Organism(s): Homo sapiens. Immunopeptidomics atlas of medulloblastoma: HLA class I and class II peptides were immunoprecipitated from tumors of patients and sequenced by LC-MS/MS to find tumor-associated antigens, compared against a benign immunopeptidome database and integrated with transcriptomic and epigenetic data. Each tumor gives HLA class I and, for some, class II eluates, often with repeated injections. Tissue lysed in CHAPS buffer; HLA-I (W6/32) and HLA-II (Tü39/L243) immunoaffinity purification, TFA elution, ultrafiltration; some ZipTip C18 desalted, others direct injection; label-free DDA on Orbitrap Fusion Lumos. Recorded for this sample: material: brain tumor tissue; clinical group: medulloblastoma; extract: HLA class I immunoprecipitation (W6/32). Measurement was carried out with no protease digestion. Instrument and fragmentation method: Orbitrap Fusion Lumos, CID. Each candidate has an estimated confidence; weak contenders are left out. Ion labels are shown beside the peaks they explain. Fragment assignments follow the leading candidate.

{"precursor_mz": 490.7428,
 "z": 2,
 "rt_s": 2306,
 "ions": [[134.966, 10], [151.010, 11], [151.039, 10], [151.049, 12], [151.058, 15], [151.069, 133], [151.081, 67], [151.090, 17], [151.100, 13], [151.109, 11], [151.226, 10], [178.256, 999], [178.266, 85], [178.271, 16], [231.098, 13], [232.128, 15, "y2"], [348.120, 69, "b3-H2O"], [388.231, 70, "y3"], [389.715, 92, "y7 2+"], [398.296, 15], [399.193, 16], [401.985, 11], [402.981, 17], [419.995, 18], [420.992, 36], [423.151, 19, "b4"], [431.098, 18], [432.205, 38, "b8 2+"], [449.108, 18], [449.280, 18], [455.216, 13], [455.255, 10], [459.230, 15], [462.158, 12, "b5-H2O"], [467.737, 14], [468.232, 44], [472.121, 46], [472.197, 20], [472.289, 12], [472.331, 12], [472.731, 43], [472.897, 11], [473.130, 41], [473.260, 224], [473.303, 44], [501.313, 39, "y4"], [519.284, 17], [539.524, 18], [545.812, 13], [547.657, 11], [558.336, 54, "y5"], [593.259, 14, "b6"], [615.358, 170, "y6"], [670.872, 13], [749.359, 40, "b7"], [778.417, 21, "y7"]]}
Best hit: DSYGGLRNV
Conf.: near certain, 99%
Other contenders: none in contention
Modified residues: none
Elemental formula: C41H65N13O15
Theoretical neutral mass: 979.4723 Da
Explained intensity: 23%
Bonds covered: 7 of 8
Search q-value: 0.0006
Organism: Homo sapiens
Order not shown by the fragments: D1-S2